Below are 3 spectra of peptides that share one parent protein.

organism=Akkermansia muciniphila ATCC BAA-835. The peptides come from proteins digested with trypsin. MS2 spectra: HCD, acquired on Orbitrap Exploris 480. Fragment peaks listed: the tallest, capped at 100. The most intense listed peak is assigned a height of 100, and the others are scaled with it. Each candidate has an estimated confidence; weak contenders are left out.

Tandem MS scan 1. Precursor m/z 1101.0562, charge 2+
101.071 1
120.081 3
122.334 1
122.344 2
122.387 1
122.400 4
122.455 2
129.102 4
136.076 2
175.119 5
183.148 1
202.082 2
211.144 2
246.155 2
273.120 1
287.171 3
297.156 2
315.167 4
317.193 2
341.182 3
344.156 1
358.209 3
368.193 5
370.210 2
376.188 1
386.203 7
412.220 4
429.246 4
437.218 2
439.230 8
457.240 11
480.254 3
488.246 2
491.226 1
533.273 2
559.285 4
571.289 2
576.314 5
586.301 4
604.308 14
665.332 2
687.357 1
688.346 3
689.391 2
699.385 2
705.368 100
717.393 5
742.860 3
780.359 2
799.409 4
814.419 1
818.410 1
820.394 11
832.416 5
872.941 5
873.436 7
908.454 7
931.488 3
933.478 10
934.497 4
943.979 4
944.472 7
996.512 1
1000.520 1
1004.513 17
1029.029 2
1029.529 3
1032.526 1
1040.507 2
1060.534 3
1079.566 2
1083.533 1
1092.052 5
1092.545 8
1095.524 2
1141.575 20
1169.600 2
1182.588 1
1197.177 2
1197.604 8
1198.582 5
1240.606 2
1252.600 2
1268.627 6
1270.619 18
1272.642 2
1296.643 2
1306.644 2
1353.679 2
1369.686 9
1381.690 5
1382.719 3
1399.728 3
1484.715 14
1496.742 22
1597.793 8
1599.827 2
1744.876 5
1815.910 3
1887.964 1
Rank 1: SGGLAAFIDVEHALDPQYAAR (secure)
Identified fragments:
ion	m/z
y_1 +R	175.119
y_2 +A	246.155
y_3 +A	317.193
y_4 +Y	480.254
y_6 +PQ	705.368
y_7 +D	820.394
y_8 +L	933.478
y_9 +A	1004.513
y_10 +H	1141.575
y_10(2+)	571.289
y_11 +E	1270.619
y_12 +V	1369.686
y_13 +D	1484.715
y_13(2+)	742.860
y_14 +I	1597.793
y_14(2+)	799.409
y_15 +F	1744.876
y_15(2+)	872.941
y_16 +A	1815.910
y_16(2+)	908.454
y_17(2+) +A	943.979
y_18(2+) +L	1000.520
y_19(2+) +G	1029.029
b_3 +SGG	202.082
b_4 +L	315.167
b_5 +A	386.203
b_6 +A	457.240
b_7 +F	604.308
b_8 +I	717.393
b_9 +D	832.416
b_10 +V	931.488
b_11 +E	1060.534
b_13 +HA	1268.627
b_15 +LD	1496.742
y_6-NH3	688.346
y_11-H2O	1252.600
b_4-H2O	297.156
b_5-H2O	368.193
b_6-H2O	439.230
b_7-H2O	586.301
b_8-H2O	699.385
b_9-H2O	814.419
a_4	287.171
a_5	358.209
a_6	429.246
a_7	576.314
precursor-H2O(2+)	1092.052
precursor-NH3(2+)	1092.545
internal-FID	376.188
Q immonium	101.071
F immonium	120.081
Y immonium	136.076
y_15(2+) 13C	873.436
y_19(2+) 13C	1029.529

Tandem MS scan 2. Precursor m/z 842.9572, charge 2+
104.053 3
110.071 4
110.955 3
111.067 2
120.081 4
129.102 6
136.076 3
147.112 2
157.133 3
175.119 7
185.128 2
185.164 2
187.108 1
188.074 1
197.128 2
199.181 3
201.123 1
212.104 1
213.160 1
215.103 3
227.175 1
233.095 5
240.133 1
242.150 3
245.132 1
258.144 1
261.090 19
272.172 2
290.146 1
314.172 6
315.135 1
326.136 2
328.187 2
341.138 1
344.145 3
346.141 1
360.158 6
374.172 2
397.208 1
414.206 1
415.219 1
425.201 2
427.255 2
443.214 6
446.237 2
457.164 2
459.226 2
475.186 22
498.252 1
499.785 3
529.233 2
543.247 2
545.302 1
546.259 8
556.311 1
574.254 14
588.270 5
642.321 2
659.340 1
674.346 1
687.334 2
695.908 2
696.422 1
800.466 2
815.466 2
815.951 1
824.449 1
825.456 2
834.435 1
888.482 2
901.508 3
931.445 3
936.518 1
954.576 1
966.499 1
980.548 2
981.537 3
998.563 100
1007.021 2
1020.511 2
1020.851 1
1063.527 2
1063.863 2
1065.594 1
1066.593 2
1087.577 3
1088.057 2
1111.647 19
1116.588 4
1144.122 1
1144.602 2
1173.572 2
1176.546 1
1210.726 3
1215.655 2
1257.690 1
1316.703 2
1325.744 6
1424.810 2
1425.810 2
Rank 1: MEVDVIPTGNLLIDR (probable)
Identified fragments:
ion	m/z
y_1 +R	175.119
y_2 +D	290.146
y_7	800.466
y_8 +T	901.508
y_9 +P	998.563
y_9(2+)	499.785
y_10 +I	1111.647
y_11 +V	1210.726
y_12 +D	1325.744
y_13 +V	1424.810
b_2 +ME	261.090
b_3 +V	360.158
b_4 +D	475.186
b_5 +V	574.254
b_6 +I	687.334
y_9-H2O	980.548
y_9-NH3	981.537
a_2	233.095
a_5	546.259
a_6	659.340
precursor-NH3(2+)	834.435
internal-VI-CO	185.164
internal-VD-CO	187.108
internal-LL-CO	199.181
internal-VI	213.160
internal-VD	215.103
internal-LL	227.175
internal-VDV	314.172
internal-EVD-H2O	326.136
internal-DVI	328.187
internal-EVD	344.145
internal-VDVI	427.255
internal-EVDV	443.214
M immonium	104.053
y_13 13C	1425.810

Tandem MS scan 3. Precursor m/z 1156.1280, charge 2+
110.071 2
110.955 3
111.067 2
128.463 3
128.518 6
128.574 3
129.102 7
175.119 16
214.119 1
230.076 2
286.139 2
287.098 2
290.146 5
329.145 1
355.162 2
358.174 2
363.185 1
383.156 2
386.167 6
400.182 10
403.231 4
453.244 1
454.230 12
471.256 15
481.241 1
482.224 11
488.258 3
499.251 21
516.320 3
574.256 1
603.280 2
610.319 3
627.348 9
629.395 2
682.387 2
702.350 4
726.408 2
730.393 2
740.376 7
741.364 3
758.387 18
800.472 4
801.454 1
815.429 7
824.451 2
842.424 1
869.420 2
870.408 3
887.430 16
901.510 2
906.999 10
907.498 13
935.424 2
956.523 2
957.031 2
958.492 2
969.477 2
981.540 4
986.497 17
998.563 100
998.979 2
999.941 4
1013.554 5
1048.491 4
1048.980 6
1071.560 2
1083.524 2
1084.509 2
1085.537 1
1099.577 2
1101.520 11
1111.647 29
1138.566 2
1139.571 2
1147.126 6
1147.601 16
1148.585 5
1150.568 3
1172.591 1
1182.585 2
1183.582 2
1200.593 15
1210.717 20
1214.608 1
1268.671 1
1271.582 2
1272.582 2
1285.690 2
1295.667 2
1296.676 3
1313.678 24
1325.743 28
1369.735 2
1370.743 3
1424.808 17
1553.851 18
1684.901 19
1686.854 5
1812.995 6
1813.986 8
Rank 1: LGDNVKMEVDVIPTGNLLIDR (probable)
Identified fragments:
ion	m/z
y_1 +R	175.119
y_2 +D	290.146
y_3 +I	403.231
y_5 +LL	629.395
y_8 +TGN	901.510
y_9 +P	998.563
y_10 +I	1111.647
y_11 +V	1210.717
y_12 +D	1325.743
y_13 +V	1424.808
y_14 +E	1553.851
y_15 +M	1684.901
y_16 +K	1812.995
y_16(2+)	906.999
y_18(2+) +NV	1013.554
y_20(2+) +GD	1099.577
b_3 +LGD	286.139
b_4 +N	400.182
b_5 +V	499.251
b_6 +K	627.348
b_7 +M	758.387
b_8 +E	887.430
b_9 +V	986.497
b_10 +D	1101.520
b_11 +V	1200.593
b_12 +I	1313.678
y_6-NH3	726.408
y_9-NH3	981.540
b_4-NH3	383.156
b_5-H2O	481.241
b_5-NH3	482.224
b_6-NH3	610.319
b_7-H2O	740.376
b_7-NH3	741.364
b_8-H2O	869.420
b_8-NH3	870.408
b_9-NH3	969.477
b_11-H2O	1182.585
b_12-H2O	1295.667
a_5	471.256
a_7	730.393
a_11	1172.591
a_12	1285.690
precursor-NH3(2+)	1147.601
internal-NV	214.119
internal-DN	230.076
internal-GDN	287.098
internal-DNV	329.145
internal-GDNV	386.167
y_16(2+) 13C	907.498
b_11-H2O 13C	1183.582
b_12-H2O 13C	1296.676
y_16 13C	1813.986

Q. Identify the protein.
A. Protein RecA (recA, B2UPW5).

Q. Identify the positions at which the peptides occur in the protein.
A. LGDNVKMEVDVIPTGNLLIDR (41-61), MEVDVIPTGNLLIDR (47-61), SGGLAAFIDVEHALDPQYAAR (98-118).

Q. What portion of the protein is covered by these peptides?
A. The covered part amounts to 42 of 346 residues (12%).